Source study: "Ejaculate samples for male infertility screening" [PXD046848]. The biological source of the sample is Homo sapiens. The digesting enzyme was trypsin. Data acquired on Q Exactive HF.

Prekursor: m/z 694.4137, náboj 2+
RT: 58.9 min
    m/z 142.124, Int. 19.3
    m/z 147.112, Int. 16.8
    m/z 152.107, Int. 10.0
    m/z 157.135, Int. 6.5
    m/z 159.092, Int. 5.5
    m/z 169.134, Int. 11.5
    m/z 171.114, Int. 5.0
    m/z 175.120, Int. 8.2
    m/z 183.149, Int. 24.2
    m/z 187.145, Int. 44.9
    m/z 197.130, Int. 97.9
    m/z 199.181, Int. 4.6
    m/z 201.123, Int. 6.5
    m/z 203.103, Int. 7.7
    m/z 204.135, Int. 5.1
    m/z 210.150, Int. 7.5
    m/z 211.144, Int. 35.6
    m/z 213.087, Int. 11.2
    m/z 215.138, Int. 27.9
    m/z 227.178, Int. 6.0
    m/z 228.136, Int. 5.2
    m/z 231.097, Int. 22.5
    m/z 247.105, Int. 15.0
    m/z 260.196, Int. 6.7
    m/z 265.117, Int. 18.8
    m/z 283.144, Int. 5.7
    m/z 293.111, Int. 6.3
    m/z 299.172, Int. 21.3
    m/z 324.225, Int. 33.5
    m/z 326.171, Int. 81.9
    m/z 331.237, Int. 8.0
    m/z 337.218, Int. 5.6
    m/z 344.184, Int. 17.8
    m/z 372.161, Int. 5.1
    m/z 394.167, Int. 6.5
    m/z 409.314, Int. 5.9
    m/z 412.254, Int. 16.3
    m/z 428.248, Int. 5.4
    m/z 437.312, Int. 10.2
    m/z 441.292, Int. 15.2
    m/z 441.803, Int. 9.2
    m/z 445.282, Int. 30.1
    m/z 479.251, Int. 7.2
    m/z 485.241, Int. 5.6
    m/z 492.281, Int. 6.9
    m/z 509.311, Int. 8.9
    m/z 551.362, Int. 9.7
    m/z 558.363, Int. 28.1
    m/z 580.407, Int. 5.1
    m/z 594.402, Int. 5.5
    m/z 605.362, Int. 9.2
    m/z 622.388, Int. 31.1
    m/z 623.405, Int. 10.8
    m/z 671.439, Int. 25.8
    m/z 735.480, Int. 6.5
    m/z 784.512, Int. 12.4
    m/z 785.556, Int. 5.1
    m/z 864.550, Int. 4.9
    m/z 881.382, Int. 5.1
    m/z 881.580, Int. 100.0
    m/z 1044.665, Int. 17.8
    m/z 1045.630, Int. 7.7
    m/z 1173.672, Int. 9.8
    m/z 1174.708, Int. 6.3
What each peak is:
y1 147.112
y2 260.196
y3 331.237
y4 445.282
y5 558.363
y6 671.439
y8 881.580
y8 2+ 441.292
y9 1044.665
y10 1173.672
b2 215.138
b3 344.184
y4-NH3 428.248
y8-NH3 864.550
b2-H2O 197.130
b3-H2O 326.171
a2 187.145
internal-PL-CO 183.149
internal-TE-CO 203.103
internal-PL 211.144
internal-TE-H2O 213.087
internal-TE 231.097
internal-EY-CO 265.117
internal-EY 293.111
internal-INA 299.172
internal-PLI 324.225
internal-IINA 412.254
internal-PLII 437.312
internal-PLIINA 622.388
Sequence: LTEYPLIINAIK
Assignment confidence: very strong
Modifications: none; Molecular formula: C66H110N14O18; Calculated monoisotopic mass: 1386.8123 Da; Precursor mass error: +0.4 ppm; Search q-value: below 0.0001; Protein's organism: Homo sapiens; Precursor neutral mass: 1386.813 Da; Residues the ladder does not order: L1-T2, P5-L6